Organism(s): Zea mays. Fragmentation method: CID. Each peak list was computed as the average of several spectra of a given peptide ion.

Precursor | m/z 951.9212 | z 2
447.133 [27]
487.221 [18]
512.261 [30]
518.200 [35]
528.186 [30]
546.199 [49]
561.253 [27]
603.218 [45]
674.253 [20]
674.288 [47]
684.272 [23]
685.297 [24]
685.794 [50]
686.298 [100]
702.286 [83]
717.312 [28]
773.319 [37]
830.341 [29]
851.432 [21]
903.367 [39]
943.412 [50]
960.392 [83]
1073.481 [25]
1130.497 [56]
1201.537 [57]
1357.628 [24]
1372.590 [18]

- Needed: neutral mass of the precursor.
  By the relation M = (m/z − 1.00728) × 2, M is 1901.828 Da.

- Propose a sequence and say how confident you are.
  SEDDVGVAGLGGETEAHPY 99%

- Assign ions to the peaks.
  487.22 -> y4; 717.31 -> y6; 903.37 -> y8; 960.39 -> y9; 1073.48 -> y10; 1130.50 -> y11; 1201.54 -> y12; 1357.63 -> y14; 447.13 -> b4; 546.20 -> b5; 603.22 -> b6; 702.29 -> b7; 773.32 -> b8; 830.34 -> b9; 943.41 -> b10; 528.19 -> b5-H2O; 684.27 -> b7-H2O; 518.20 -> a5; 674.29 -> a7

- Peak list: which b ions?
  b4, b5, b6, b7, b8, b9 and b10.